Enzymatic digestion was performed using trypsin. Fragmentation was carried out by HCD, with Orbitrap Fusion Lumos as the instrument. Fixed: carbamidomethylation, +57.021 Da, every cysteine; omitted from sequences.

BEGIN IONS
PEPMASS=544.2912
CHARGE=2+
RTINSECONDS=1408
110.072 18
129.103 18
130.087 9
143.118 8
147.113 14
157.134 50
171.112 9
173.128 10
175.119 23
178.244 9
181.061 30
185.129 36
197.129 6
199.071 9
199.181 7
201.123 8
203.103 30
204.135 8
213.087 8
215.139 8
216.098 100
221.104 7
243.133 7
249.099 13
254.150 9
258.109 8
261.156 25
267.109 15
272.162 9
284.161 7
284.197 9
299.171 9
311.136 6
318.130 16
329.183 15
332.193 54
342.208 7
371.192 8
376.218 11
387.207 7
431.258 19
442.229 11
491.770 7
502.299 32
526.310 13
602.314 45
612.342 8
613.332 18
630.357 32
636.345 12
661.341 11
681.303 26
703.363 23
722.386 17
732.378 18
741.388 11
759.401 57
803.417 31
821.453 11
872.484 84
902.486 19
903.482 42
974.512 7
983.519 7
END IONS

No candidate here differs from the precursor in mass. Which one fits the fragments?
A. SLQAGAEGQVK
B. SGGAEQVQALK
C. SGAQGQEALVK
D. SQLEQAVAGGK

It is D, SQLEQAVAGGK. Per candidate, the matched b and y ions number 5 for A, 1 for B, 3 for C and 11 for D.

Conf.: confident, 99%
Peak annotations:
ion	m/z
y1-H2O	129.103
y1-NH3	130.087
internal AV-CO	143.118
y1	147.113
internal AV	171.112
b2-NH3	199.071
y2	204.135
internal LE-CO	215.139
b2	216.098
internal LE	243.133
internal EQ	258.109
y3	261.156
internal QAV	299.171
b3	329.183
y4	332.193
internal QLE	371.192
y5	431.258
internal LEQA	442.229
y10-H2O++	491.770
y6	502.299
y7-NH3	613.332
y7	630.357
y8-H2O	741.388
y8	759.401
y9	872.484
y10-NH3	983.519
Likely also present: AIVAATTHFR/2 at m/z 543.81, with y1 175.119, b2 185.129, b3 284.197, y5 661.341, y6 732.378, y7 803.417, y8 902.486